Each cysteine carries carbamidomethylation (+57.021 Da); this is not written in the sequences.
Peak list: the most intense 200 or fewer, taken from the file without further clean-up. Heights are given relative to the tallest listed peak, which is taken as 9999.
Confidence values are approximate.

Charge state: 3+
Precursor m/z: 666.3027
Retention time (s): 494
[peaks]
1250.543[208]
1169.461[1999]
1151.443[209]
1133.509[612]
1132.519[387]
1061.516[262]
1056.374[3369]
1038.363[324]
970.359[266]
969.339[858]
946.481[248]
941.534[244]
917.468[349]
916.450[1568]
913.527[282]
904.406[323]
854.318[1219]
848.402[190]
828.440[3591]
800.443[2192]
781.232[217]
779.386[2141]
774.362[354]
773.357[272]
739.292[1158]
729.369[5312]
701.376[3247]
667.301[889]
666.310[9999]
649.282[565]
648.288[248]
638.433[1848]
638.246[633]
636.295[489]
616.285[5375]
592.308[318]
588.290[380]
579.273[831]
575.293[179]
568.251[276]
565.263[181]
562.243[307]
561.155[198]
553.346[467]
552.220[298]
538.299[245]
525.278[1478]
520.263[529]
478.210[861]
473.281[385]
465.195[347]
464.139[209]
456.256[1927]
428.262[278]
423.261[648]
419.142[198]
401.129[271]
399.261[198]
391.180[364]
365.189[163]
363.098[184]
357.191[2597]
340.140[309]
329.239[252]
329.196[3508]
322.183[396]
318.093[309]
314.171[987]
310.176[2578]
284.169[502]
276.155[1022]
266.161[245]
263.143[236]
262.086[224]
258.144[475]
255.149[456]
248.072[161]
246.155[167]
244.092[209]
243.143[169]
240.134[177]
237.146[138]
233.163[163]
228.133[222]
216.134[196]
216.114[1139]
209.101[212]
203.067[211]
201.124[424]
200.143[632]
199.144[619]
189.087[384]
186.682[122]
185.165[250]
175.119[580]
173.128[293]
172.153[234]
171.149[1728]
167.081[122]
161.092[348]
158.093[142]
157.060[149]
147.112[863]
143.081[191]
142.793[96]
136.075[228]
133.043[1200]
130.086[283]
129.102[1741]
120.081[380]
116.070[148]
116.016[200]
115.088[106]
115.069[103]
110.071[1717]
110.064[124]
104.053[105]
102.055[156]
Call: REAVCIVLSDDTCSDEK - almost certain
Precursor mass error: -0.7 ppm
Intensity explained: 51%
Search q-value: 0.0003
Observed mass: 1995.886 Da
Residues whose order the peaks leave open: R1-A3
Fragment matches: 102.055 = imm. E, 129.102 = y1-H2O, 130.086 = y1-NH3, 133.043 = imm. C(cam), 147.112 = y1, 173.128 = int(LS-CO), 201.124 = int(LS), 203.067 = int(SD), 258.144 = y2-H2O, 262.086 = int(TC), 276.155 = y2, 318.093 = int(SDD), 329.196 = a3, 357.191 = b3, 363.098 = int(CSD), 365.189 = b6^2, 391.180 = y3, 419.142 = int(SDDT), 428.262 = a4, 456.256 = b4, 478.210 = y4, 588.290 = a5, 616.285 = b5, 638.246 = y5, 701.376 = a6, 729.369 = b6, 739.292 = y6, 800.443 = a7, 828.440 = b7, 854.318 = y7, 913.527 = a8, 941.534 = b8, 969.339 = y8, 1038.363 = y9-H2O, 1056.374 = y9, 1151.443 = y10-H2O, 1169.461 = y10

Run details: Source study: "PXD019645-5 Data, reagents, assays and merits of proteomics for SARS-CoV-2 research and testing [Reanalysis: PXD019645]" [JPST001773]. Proteolysis was carried out with trypsin. What were the spectra measured on? Orbitrap Fusion Lumos.